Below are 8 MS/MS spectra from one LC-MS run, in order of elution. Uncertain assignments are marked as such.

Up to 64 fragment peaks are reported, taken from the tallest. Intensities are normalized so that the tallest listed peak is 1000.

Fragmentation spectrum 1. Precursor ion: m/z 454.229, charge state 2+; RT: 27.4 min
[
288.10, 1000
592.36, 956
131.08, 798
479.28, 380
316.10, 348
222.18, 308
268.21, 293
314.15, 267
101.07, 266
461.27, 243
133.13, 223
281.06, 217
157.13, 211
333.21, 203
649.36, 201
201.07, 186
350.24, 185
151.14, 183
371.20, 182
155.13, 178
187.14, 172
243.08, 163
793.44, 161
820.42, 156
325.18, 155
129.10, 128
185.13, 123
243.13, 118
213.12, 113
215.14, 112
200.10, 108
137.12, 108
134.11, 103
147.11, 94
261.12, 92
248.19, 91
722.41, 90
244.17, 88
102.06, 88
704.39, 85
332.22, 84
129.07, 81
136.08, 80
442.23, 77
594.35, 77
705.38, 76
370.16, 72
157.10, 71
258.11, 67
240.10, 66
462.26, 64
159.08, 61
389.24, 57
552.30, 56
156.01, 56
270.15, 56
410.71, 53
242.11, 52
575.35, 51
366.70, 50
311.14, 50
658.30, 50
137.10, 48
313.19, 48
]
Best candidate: SC[+125.0477]LEQAK[+4.0251] (90%)
Neutral mass: 906.443 Da
Peak annotations: 288.10 -> a2 | 592.36 -> y5 | 479.28 -> y4 | 316.10 -> b2 | 222.18 -> y2 | 101.07 -> immonium Q | 461.27 -> y4-H2O | 133.13 -> y1-H2O | 333.21 -> y3-NH3 | 350.24 -> y3 | 151.14 -> y1 | 371.20 -> int. LEQ | 820.42 -> y6 | 134.11 -> y1-NH3 | 102.06 -> immonium E | 332.22 -> y3-H2O | 442.23 -> int. LEQA | 410.71 -> y6++

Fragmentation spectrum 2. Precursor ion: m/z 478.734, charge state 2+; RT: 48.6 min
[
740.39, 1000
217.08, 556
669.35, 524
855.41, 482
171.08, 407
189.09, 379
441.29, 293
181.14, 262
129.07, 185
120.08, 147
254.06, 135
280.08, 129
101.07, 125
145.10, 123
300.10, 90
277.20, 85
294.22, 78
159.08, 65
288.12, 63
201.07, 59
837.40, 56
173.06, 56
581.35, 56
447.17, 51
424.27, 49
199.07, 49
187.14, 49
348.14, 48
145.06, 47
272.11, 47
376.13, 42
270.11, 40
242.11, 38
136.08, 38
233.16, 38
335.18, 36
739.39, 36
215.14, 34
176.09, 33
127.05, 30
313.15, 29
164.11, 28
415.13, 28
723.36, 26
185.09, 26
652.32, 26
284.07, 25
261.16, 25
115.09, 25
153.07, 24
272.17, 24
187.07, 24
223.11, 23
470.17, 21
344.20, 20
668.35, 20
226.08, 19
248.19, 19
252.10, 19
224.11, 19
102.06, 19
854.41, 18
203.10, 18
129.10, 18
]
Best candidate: TDAC[+125.0477]FIR[+6.0201] (90%)
Neutral mass: 955.453 Da
Peak annotations: 740.39 -> y5 | 217.08 -> b2 | 669.35 -> y4 | 855.41 -> y6 | 189.09 -> a2 | 441.29 -> y3 | 181.14 -> y1 | 120.08 -> immonium F | 300.10 -> int. AC[+125.0477] | 277.20 -> y2-NH3 | 294.22 -> y2 | 159.08 -> int. DA-CO | 288.12 -> b3 | 837.40 -> y6-H2O | 447.17 -> int. AC[+125.0477]F | 424.27 -> y3-NH3 | 199.07 -> b2-H2O | 348.14 -> int. C[+125.0477]F-CO | 272.11 -> int. AC[+125.0477]-CO | 376.13 -> int. C[+125.0477]F | 270.11 -> b3-H2O | 233.16 -> int. FI-CO | 335.18 -> y4++ | 164.11 -> y1-NH3 | 415.13 -> int. DAC[+125.0477] | 723.36 -> y5-NH3 | 652.32 -> y4-NH3 | 261.16 -> int. FI | 187.07 -> int. DA

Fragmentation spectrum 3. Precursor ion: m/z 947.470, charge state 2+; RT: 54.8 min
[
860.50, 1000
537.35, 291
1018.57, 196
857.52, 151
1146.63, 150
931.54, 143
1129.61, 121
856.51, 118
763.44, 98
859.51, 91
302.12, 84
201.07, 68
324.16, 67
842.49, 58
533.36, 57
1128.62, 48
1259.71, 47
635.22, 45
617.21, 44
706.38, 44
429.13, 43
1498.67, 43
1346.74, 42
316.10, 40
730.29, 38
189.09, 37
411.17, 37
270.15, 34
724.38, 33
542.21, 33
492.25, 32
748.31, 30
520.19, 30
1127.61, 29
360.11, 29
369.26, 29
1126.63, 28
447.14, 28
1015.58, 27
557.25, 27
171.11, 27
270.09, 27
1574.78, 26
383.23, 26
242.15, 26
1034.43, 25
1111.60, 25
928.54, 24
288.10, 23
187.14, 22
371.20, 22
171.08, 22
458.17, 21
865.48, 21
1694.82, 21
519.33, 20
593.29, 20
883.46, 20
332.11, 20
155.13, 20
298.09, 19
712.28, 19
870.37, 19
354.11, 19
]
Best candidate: TSMC[+125.0477]SIQSAPPEPATLK[+8.0142] (90%)
Neutral mass: 1892.925 Da
Peak annotations: 860.50 -> y8 | 537.35 -> y5 | 1018.57 -> y10 | 1146.63 -> y11 | 931.54 -> y9 | 763.44 -> y7 | 302.12 -> b3-H2O | 324.16 -> int. PPE | 842.49 -> y8-H2O | 1128.62 -> y11-H2O | 1259.71 -> y12 | 635.22 -> b5 | 617.21 -> b5-H2O | 429.13 -> int. SMC[+125.0477]-H2O | 1346.74 -> y13 | 316.10 -> int. C[+125.0477]S | 730.29 -> b6-H2O | 189.09 -> b2 | 270.15 -> int. PAT | 492.25 -> int. PPEPA | 748.31 -> b6 | 360.11 -> int. MC[+125.0477] | 369.26 -> y3 | 447.14 -> int. SMC[+125.0477] | 383.23 -> int. PATL | 242.15 -> int. IQ | 1034.43 -> b9 | 288.10 -> int. C[+125.0477]S-CO | 171.08 -> b2-H2O | 593.29 -> int. PPEPAT | 332.11 -> int. MC[+125.0477]-CO | 155.13 -> y1 | 298.09 -> int. C[+125.0477]S-H2O

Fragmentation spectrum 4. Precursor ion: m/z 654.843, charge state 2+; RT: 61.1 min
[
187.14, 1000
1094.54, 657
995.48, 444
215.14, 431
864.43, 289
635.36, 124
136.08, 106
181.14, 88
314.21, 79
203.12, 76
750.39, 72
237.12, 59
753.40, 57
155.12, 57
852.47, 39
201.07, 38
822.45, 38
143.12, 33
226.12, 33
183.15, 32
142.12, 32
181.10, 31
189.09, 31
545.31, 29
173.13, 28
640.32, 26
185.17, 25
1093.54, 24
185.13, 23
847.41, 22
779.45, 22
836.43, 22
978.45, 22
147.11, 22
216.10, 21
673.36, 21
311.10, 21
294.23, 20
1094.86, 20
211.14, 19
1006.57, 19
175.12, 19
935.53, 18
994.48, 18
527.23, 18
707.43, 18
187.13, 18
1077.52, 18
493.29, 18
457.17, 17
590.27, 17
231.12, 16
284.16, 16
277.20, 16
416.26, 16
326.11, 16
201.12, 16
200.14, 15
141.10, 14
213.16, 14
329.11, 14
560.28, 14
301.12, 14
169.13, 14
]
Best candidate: TIVMNDC[+125.0477]IIR[+6.0201] (90%)
Neutral mass: 1307.671 Da
Peak annotations: 187.14 -> a2 | 1094.54 -> y8 | 995.48 -> y7 | 215.14 -> b2 | 864.43 -> y6 | 635.36 -> y4 | 181.14 -> y1 | 314.21 -> b3 | 203.12 -> int. VM-CO | 750.39 -> y5 | 185.17 -> int. IV-CO | 847.41 -> y6-NH3 | 978.45 -> y7-NH3 | 294.23 -> y2 | 1077.52 -> y8-NH3 | 231.12 -> int. VM | 277.20 -> y2-NH3 | 213.16 -> int. IV

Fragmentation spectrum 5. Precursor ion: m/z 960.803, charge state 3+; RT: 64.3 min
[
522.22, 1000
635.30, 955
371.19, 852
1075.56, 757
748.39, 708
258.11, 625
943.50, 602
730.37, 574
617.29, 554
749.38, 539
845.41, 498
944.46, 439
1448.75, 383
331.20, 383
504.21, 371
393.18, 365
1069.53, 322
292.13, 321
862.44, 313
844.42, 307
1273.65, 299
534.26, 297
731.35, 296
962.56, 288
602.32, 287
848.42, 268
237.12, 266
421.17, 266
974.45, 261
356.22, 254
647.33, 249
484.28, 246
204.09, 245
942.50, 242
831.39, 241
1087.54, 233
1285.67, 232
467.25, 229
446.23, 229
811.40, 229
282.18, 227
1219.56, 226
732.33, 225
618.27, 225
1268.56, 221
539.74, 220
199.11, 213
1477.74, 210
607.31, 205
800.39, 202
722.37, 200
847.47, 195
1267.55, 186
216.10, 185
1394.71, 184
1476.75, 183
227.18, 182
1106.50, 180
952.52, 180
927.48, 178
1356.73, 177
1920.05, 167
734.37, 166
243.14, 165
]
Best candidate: M[Oxidation]DSK[GG]GDVSGVLIAGGEN[Deamidated]GNIILYDPSK (45%); or M[Oxidation]DSK[GG]GDVSGVLIAGGENGN[Deamidated]IILYDPSK (15%)
Neutral mass: 2879.387 Da
Peak annotations under the best match: 331.20 -> y3 | 504.21 -> b9++ | 446.23 -> y4 | 1219.56 -> b11 | 1477.74 -> y14 | 722.37 -> y6 | 1106.50 -> b10

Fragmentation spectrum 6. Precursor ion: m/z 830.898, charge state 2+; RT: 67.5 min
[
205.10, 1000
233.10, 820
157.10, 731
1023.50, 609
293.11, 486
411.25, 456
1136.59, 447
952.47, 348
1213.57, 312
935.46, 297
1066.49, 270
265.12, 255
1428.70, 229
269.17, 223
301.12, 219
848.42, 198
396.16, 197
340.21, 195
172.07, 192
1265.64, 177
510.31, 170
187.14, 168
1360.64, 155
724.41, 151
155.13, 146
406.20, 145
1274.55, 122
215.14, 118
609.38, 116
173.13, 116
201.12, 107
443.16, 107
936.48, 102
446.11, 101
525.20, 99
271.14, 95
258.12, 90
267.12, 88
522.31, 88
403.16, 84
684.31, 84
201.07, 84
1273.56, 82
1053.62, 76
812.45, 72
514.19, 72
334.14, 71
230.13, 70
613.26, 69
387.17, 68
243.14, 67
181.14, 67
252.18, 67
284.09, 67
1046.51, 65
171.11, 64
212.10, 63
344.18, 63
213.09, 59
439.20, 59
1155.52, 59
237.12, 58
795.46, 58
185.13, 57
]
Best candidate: TMYELAC[+125.0477]DVVAANK[+8.0142] (90%)
Neutral mass: 1659.781 Da
Peak annotations: 205.10 -> a2 | 233.10 -> b2 | 1023.50 -> y9 | 293.11 -> int. YE | 411.25 -> y4 | 1136.59 -> y10 | 952.47 -> y8 | 265.12 -> int. YE-CO | 1428.70 -> y12 | 269.17 -> y2 | 396.16 -> b3 | 340.21 -> y3 | 1265.64 -> y11 | 510.31 -> y5 | 724.41 -> y7 | 155.13 -> y1 | 406.20 -> int. YEL | 215.14 -> int. EL-CO | 609.38 -> y6 | 525.20 -> b4 | 514.19 -> int. AC[+125.0477]DV | 243.14 -> int. EL | 171.11 -> int. VA | 185.13 -> int. LA

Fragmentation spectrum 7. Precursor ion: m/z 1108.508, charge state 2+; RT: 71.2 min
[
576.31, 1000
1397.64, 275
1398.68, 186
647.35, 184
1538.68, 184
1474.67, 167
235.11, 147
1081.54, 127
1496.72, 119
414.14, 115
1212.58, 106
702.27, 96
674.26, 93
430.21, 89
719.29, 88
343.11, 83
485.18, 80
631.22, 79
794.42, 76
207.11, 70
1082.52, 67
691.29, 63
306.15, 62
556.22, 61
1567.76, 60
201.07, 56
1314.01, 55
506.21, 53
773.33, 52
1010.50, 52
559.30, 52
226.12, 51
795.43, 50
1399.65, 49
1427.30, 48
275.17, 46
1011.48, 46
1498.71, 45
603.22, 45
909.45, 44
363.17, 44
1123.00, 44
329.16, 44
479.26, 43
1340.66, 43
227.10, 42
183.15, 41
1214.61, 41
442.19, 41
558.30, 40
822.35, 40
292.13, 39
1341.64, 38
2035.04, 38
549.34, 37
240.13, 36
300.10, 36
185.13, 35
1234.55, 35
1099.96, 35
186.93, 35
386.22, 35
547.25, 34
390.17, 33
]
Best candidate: YAAC[+125.0477]NAVGQMATDFAPGFQK selected as M+1 (90%)
Neutral mass: 2215.001 Da (M+1 peak)
Peak annotations: 576.31 -> y5 | 1397.64 -> y13 | 647.35 -> y6 | 235.11 -> b2 | 1081.54 -> y10 | 1496.72 -> y14 | 414.14 -> int. AC[+125.0477]N | 1212.58 -> y11 | 430.21 -> int. PGFQ | 719.29 -> b6 | 343.11 -> int. C[+125.0477]N | 485.18 -> int. AAC[+125.0477]N | 631.22 -> b5-NH3 | 794.42 -> y7 | 207.11 -> a2 | 691.29 -> a6 | 306.15 -> b3 | 1567.76 -> y15 | 1010.50 -> y9 | 559.30 -> y5-NH3 | 226.12 -> int. APG | 275.17 -> y2 | 909.45 -> y8 | 479.26 -> y4

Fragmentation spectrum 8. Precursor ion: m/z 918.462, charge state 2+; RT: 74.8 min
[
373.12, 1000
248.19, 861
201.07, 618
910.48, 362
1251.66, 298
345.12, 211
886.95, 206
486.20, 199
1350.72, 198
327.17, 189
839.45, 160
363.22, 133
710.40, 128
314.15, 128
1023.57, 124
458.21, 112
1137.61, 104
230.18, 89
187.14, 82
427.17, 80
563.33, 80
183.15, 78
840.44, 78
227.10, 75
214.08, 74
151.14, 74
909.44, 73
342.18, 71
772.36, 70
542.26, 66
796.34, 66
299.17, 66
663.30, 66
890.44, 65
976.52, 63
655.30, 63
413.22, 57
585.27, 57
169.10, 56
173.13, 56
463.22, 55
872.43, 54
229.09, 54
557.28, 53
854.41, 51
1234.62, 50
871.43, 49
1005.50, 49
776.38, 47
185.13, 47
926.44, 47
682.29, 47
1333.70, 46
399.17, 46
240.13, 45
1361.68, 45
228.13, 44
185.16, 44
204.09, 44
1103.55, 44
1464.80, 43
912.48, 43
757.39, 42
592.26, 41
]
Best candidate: SGC[+125.0477]IVNNLAEFTVDPK[+4.0251] (90%)
Neutral mass: 1834.909 Da
Peak annotations: 373.12 -> b3 | 248.19 -> y2 | 910.48 -> y8 | 1251.66 -> y11 | 345.12 -> a3 | 486.20 -> b4 | 1350.72 -> y12 | 839.45 -> y7 | 363.22 -> y3 | 710.40 -> y6 | 1023.57 -> y9 | 458.21 -> a4 | 1137.61 -> y10 | 230.18 -> y2-H2O | 563.33 -> y5 | 151.14 -> y1 | 342.18 -> int. NNL | 796.34 -> b7-NH3 | 299.17 -> int. NLA | 413.22 -> int. NNLA | 585.27 -> b5 | 463.22 -> int. FTVD | 229.09 -> int. NN | 557.28 -> a5 | 1234.62 -> y11-NH3 | 185.13 -> int. LA | 926.44 -> b8 | 682.29 -> b6-NH3 | 1333.70 -> y12-NH3 | 399.17 -> int. GC[+125.0477]I | 228.13 -> int. NL

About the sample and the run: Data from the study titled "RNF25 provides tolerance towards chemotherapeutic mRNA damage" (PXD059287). Taxonomy: Homo sapiens. The digesting enzyme was trypsin. Fragmentation was carried out by HCD, with Q Exactive Plus as the instrument.